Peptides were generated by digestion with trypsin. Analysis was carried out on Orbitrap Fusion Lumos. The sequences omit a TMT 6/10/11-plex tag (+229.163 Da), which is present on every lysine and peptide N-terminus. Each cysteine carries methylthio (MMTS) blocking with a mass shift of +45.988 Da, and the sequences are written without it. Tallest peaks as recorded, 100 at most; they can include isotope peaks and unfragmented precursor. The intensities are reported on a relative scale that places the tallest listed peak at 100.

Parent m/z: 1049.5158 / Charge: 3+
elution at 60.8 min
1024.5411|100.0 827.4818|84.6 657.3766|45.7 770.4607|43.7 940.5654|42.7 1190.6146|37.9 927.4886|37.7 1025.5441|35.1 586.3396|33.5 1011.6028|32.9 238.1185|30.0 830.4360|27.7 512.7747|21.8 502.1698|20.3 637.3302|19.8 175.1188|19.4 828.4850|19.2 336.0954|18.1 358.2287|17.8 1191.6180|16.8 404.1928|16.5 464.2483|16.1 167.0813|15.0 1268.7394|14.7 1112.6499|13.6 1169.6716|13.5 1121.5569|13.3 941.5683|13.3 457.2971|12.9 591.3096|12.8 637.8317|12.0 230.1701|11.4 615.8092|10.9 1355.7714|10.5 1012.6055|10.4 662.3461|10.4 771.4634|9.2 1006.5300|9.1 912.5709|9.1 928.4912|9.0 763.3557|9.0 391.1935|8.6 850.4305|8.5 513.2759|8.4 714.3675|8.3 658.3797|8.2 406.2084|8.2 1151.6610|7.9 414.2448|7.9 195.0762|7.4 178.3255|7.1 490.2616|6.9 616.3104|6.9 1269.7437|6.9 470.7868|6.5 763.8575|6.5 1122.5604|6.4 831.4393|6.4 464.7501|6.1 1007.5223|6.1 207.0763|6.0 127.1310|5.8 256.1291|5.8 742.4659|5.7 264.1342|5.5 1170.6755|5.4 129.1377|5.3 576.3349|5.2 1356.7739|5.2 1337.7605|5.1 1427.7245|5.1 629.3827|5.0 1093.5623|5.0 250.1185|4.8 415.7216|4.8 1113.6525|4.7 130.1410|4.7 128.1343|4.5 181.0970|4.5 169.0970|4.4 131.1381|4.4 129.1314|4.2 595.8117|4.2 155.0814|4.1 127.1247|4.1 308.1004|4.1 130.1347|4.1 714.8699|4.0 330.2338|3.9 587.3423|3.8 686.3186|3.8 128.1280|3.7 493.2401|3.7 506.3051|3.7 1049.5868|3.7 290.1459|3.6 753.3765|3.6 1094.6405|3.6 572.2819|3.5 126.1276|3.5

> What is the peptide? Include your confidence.
1) QVEALGLATGVSPAPGT(+79.97)PS(+79.97)PPPAATVTDR: near certain, 99%

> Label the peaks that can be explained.
1024.5411 is y10+; 827.4818 is b6+; 657.3766 is b4+; 770.4607 is b5+; 940.5654 is b7+; 1190.6146 is y12-H3PO4+; 927.4886 is y9+; 1025.5441 is y10+ iso1; 586.3396 is b3+; 1011.6028 is b8+; 238.1185 is int. SPA-H2O; 830.4360 is y8+; 512.7747 is y10++; 175.1188 is y1+; 828.4850 is b6+ iso1; 336.0954 is int. PGT(+79.97); 358.2287 is b1+; 1191.6180 is y12-H3PO4+ iso1; 464.2483 is y9++; 1268.7394 is b11+; 1112.6499 is b9+; 1169.6716 is b10+; 941.5683 is b7+ iso1; 457.2971 is b2+; 591.3096 is y5+; 230.1701 is whole tag; 1355.7714 is b12+; 1012.6055 is b8+ iso1; 662.3461 is y6+; 771.4634 is b5+ iso1; 1006.5300 is y10-H2O+; 912.5709 is a7+; 928.4912 is y9+ iso1; 763.3557 is y15-H3PO4++; 391.1935 is y3+; 513.2759 is y10++ iso1; 658.3797 is b4+ iso1; 1151.6610 is b10-H2O+; 490.2616 is y4+; 1269.7437 is b11+ iso1; 763.8575 is y15-H3PO4++ iso1; 831.4393 is y8+ iso1; 464.7501 is y9++ iso1; 127.1310 is tag reporter; 256.1291 is int. SPA; 742.4659 is a5+; 1170.6755 is b10+ iso1; 129.1377 is tag reporter; 1356.7739 is b12+ iso1; 1337.7605 is b12-H2O+; 629.3827 is a4+; 1093.5623 is y11-H3PO4+; 415.7216 is y8++; 1113.6525 is b9+ iso1; 130.1410 is tag reporter; 128.1343 is tag reporter; 169.0970 is int. PA; 131.1381 is tag reporter; 129.1314 is tag reporter; 595.8117 is y12-H3PO4++; 155.0814 is int. PG; 127.1247 is tag reporter; 130.1347 is tag reporter; 330.2338 is a1+; 587.3423 is b3+ iso1; 686.3186 is y13-H3PO4++; 128.1280 is tag reporter; 290.1459 is y2+; 1094.6405 is b9-H2O+; 126.1276 is tag reporter